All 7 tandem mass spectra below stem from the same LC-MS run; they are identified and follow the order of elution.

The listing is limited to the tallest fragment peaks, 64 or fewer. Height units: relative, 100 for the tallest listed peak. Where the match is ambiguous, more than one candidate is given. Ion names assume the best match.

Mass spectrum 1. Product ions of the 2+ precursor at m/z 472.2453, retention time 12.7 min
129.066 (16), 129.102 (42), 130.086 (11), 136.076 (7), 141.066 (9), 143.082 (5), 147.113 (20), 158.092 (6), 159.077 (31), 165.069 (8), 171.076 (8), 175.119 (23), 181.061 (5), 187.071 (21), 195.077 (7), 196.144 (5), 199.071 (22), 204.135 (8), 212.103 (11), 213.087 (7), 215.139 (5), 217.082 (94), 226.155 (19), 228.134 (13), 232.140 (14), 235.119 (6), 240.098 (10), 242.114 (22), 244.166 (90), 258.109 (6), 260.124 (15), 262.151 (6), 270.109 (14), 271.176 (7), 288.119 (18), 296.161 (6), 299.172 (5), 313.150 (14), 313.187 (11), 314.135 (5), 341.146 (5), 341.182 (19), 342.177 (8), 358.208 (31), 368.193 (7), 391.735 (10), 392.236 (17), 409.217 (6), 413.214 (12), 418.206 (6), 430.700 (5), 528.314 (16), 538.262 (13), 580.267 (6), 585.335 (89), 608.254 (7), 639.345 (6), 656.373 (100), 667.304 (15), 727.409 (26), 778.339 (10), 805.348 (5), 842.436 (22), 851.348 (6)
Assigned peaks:
y7 656.373
b2 217.082
y2 244.166
y6 585.335
y1-18 129.102
y3 358.208
int(N[+0.9840]A-28) 159.077
y8 727.409
b2-18 199.071
y9 842.436
int(N[+0.9840]A) 187.071
y1 147.113
y2-18 226.155
y3-17 341.182
b3 288.119
y5 528.314
int(AG) 129.066
a3 260.124
b3-18 270.109
int(LN) 228.134
int(NP) 212.103
y1-17 130.086
int(GGLN) 342.177
int(N[+0.9840]AA) 258.109
y7-17 639.345
int(AGGL) 299.172
b4-18 341.146
int(AA) 143.082
Peptide candidates:
  TN[+0.9840]AAGGLNPK (prob. 0.99)
Backbone bonds with an ion: 8 of 9; Stretches of unproven order: G6-L7

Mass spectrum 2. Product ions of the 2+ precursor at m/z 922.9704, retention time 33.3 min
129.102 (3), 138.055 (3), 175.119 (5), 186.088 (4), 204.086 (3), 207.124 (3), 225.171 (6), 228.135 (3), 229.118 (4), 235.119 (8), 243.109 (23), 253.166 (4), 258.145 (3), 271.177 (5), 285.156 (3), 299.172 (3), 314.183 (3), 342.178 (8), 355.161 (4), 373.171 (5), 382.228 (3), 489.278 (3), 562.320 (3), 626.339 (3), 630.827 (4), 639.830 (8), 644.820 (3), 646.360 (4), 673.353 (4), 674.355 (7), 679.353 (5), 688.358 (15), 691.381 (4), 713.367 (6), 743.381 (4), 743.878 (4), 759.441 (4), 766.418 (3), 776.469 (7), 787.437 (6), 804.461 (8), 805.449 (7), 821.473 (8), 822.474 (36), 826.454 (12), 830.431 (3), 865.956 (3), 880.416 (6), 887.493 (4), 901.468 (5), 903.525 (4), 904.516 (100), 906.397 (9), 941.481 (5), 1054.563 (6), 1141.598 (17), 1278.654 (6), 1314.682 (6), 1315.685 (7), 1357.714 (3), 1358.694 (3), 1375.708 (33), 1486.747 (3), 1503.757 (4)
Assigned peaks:
y12 1375.708
b3 243.109
y10 1141.598
y12^2 688.358
y7 826.454
b4 342.178
y11^2 639.830
y9 1054.563
y11 1278.654
y6 713.367
y1 175.119
y12-18^2 679.353
y8 941.481
y2-17 271.177
y11-18^2 630.827
y13 1503.757
b2 186.088
y13-17^2 743.878
y13-18^2 743.381
int(AGV) 228.135
y13-17 1486.747
y15^2 830.431
y12-17 1358.694
a4 314.183
y4 489.278
int(GVQ) 285.156
y16^2 865.956
y5 626.339
Peptide candidates:
  [+43.0058]-AAGVQPHSLDLSHNSLR (prob. 0.99)
Backbone bonds with an ion: 14 of 16; Stretches of unproven order: N14-L16

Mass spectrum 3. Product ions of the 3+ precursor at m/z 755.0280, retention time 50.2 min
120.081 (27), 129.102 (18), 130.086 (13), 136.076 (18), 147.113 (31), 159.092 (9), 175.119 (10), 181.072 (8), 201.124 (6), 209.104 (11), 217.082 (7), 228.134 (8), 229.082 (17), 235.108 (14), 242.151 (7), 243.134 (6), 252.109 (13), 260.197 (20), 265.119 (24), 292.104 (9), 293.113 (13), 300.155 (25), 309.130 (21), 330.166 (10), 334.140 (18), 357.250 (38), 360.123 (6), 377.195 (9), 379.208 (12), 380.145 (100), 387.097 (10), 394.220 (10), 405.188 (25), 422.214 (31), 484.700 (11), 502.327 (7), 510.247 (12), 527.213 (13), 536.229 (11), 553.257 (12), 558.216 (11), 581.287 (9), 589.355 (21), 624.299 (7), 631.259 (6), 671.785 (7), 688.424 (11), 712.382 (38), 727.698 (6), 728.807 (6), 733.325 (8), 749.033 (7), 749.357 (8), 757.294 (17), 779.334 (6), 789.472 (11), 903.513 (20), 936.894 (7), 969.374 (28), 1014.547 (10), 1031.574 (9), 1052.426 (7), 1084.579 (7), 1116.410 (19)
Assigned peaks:
y1 147.113
b8-17 969.374
y5 589.355
y2 260.197
y8 903.513
b9-17 1116.410
y1-18 129.102
b6-17 757.294
y1-17 130.086
b9-18^2 558.216
b8-18^2 484.700
y7 789.472
y6 688.424
b3-17 387.097
y9-17 1014.547
int(SEL) 330.166
y9 1031.574
parent-17^3 749.357
b16-18^2 936.894
b11-18^2 671.785
y4 502.327
b12-18^2 728.807
int(PDM[+15.9949]) 360.123
Peptide candidates:
  QC[+57.0215]DVRDPDM[+15.9949]VQNTVSELIK (prob. 0.90)
Backbone bonds with an ion: 8 of 18; Stretches of unproven order: Q1-V10, E16-L17

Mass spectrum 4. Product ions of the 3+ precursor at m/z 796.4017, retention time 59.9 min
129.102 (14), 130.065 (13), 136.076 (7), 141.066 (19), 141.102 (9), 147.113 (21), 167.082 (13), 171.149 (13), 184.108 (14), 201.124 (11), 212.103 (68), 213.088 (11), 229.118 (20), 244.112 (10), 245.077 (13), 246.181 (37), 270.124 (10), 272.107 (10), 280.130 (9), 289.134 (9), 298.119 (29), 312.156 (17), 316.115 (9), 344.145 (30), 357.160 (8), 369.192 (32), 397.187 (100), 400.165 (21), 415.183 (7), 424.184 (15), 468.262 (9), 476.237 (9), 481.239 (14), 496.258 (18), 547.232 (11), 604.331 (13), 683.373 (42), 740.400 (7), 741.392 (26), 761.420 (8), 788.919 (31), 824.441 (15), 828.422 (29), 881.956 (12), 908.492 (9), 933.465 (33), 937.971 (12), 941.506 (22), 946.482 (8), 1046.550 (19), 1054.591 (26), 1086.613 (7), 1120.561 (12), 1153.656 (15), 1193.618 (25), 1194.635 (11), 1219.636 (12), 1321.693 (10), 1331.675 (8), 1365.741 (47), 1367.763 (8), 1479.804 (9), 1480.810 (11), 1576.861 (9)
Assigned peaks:
b3 397.187
int(PN) 212.103
y12 1365.741
y12^2 683.373
y2 246.181
a3 369.192
y14^2 788.919
int(VED) 344.145
y7 828.422
b2 298.119
y6 741.392
y9 1054.591
y8 941.506
y1 147.113
int(VE) 229.118
b4 496.258
int(PDV) 312.156
y10 1153.656
int(PNPD) 424.184
y15^2 824.441
int(PN-28) 184.108
y1-18 129.102
int(ED) 245.077
y5 604.331
y17-17^2 937.971
y16^2 881.956
int(PD) 213.088
int(LS) 201.124
a2 270.124
a4 468.262
y4 476.237
int(EDA) 316.115
y17^2 946.482
y13^2 740.400
int(VEDA) 415.183
Peptide candidates:
  [-17.0265]-QWVVEDAPNPDVLLSHKDDVK (prob. 0.99)
Backbone bonds with an ion: 17 of 20; Stretches of unproven order: Q1-W2, P10-D11

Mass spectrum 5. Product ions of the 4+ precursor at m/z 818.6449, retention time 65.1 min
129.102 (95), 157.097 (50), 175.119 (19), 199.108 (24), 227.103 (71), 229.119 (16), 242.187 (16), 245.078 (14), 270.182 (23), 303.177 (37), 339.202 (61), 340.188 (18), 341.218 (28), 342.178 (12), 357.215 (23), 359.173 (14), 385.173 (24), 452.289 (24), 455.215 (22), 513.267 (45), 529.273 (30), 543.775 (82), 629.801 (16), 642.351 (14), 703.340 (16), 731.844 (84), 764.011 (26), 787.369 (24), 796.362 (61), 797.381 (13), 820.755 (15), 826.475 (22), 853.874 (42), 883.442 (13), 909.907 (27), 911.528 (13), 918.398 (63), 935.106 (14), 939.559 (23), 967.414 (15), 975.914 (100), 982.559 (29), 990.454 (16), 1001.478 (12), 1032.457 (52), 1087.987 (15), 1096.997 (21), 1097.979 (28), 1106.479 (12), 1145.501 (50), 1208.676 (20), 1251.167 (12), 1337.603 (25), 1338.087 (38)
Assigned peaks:
y16^2 975.914
a1 129.102
y12^2 731.844
y8^2 543.775
int(PE) 227.103
y15^2 918.398
y13^2 796.362
b3-18 339.202
y17^2 1032.457
y19^2 1145.501
b1 157.097
y14^2 853.874
y2 303.177
y4 529.273
b9 982.559
y19^3 764.011
y23^2 1337.603
b4-18 452.289
y13-18^2 787.369
int(PE-28) 199.108
int(PSEA) 385.173
b3 357.215
b2 270.182
int(PELD) 455.215
y18^2 1096.997
b11 1208.676
y1 175.119
int(PEL) 340.188
y10^2 629.801
int(LD) 229.119
b26^3 990.454
y11^2 703.340
a2 242.187
y16-17^2 967.414
y18-18^2 1087.987
int(DE) 245.078
b8 911.528
y7-17 883.442
y26^3 1001.478
Peptide candidates:
  [+43.0058]-LLSLKPSEAPELDEDEGFGDWSQRPEQR (prob. 0.99)
Backbone bonds with an ion: 19 of 27; Stretches of unproven order: L4-K5, P6-E8, G19-D20, W21-R24, P25-E26

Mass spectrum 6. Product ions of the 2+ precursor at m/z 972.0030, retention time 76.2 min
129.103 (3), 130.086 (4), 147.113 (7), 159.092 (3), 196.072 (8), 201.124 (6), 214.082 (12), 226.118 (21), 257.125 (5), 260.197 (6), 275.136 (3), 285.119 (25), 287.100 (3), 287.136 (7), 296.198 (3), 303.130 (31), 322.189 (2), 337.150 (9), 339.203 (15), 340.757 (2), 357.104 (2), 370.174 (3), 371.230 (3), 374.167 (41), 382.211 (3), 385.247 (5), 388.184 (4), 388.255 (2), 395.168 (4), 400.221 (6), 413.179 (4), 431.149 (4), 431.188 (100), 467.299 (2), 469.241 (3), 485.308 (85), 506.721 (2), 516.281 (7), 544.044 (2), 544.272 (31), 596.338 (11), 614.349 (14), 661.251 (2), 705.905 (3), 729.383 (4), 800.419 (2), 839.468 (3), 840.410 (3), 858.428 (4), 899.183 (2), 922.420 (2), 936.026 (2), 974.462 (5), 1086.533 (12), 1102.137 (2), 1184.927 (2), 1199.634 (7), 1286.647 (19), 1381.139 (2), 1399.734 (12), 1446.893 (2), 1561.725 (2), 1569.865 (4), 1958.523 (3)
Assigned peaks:
b5 431.188
y4 485.308
b4 374.167
b3 303.130
b6 544.272
b3-18 285.119
int(PQ) 226.118
y11 1286.647
int(PQL) 339.203
y5 614.349
y12 1399.734
b2-18 214.082
y9 1086.533
y5-18 596.338
y1 147.113
a6 516.281
int(SAAG) 287.136
int(IS) 201.124
y2 260.197
y6 729.383
b5-18 413.179
y7 858.428
y1-17 130.086
y1-18 129.103
a3 275.136
y3-17 371.230
b9-18 839.468
y7-18 840.410
y4-18 467.299
y3 388.255
Peptide candidates:
  [+43.0058]-TSAAGIISLLDEDEPQLK (prob. 0.99)
Backbone bonds with an ion: 13 of 17; Stretches of unproven order: T1-A3, S8-L9, L10-D11

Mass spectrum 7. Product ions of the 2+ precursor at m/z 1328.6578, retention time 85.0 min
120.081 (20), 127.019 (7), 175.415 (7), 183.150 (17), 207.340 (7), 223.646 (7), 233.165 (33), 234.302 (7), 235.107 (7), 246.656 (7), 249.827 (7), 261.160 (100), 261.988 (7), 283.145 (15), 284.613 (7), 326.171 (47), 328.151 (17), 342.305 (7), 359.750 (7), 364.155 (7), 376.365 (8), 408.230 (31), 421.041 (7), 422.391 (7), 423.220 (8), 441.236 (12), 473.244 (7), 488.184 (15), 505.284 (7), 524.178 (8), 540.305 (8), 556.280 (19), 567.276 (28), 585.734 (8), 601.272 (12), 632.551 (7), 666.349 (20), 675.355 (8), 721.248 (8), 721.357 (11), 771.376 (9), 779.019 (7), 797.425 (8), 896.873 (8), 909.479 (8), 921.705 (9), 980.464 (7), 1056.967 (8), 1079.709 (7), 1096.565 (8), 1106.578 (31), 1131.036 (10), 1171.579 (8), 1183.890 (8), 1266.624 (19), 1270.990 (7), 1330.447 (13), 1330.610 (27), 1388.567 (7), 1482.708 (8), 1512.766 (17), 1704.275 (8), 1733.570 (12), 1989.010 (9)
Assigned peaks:
b2 261.160
int(PLD) 326.171
a2 233.165
b3 408.230
y10 1106.578
y5 567.276
y6 666.349
imm F 120.081
y11 1266.624
int(PTE) 328.151
y13 1512.766
int(C[+57.0215]PTE) 488.184
int(PTEI) 441.236
int(PLDFTF) 721.357
int(PTEIV) 540.305
int(PLDF) 473.244
Peptide candidates:
  LFFYPLDFTFVC[+57.0215]PTEIVAFSDK (prob. 0.90)
Backbone bonds with an ion: 7 of 21; Stretches of unproven order: L1-F2, Y4-T9, F10-V11, P13-I16, A18-K22

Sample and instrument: In terms of species, the sample is from Homo sapiens. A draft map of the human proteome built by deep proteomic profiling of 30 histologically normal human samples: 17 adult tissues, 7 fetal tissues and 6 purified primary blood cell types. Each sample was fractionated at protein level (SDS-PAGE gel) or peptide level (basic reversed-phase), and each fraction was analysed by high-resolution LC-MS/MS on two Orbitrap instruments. Conditions of this sample: clinical group: histologically normal; time: adult; material: monocytes; extract: basic reversed-phase peptide fractionation; method: basic reversed-phase fractionation, LTQ Orbitrap Elite; fraction: 10. Fragment ions were generated by HCD.